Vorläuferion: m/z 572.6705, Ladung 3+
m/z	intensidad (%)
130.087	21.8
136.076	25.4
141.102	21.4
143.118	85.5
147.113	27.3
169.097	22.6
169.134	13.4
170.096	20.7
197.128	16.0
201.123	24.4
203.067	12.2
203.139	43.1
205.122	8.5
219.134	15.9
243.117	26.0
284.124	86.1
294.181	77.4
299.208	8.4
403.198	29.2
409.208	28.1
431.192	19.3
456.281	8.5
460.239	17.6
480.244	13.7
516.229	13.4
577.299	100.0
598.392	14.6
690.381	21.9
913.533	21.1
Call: (cam)-LKVSLLSDLLPADFK
Estimated confidence: 70%
Peak identities:
m/z 147.113: y1
m/z 294.181: y2
m/z 409.208: y3
m/z 480.244: y4
m/z 577.299: y5
m/z 690.381: y6
m/z 299.208: b2
m/z 598.392: b5
m/z 913.533: b8
m/z 130.087: y1-NH3
m/z 141.102: b2-H2O++
m/z 143.118: a1
m/z 169.097: PA internal
m/z 201.123: SL internal
m/z 203.067: SD internal
m/z 284.124: PAD internal
m/z 431.192: PADF internal

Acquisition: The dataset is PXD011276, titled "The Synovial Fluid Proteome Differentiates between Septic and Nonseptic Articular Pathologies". The sample derives from Equus caballus. The sample: material: synovial fluid; health: osteoarthritis; extract: ProteoMiner low-abundance protein enrichment, on-bead tryptic digest. Digest: trypsin. MS/MS acquired on Q Exactive.